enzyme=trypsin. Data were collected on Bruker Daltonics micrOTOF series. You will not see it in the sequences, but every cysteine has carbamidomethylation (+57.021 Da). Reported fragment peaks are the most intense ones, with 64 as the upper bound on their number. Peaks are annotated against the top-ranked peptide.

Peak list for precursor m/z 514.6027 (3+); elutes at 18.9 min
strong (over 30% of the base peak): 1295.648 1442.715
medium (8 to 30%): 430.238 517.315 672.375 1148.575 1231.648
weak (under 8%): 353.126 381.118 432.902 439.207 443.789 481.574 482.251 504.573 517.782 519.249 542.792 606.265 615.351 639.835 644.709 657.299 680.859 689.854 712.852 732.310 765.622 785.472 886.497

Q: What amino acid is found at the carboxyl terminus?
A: Arginine, symbol R.

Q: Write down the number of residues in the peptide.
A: Peptide length = 14 residues.

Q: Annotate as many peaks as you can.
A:
mz,ion
430.24,y4+
615.35,y6+ +GK
672.38,y7+ +G
785.47,y8+ +L
886.50,y9+ +T
1148.58,y11+ +DM(ox)
1295.65,y12+ +F
1442.72,y13+ +F
481.57,y13+++
1231.65,y12-CH4SO+
712.85,y13-H2O++

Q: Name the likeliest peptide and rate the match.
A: {"VFFDM(ox)TLGGKPTGR": 0.99}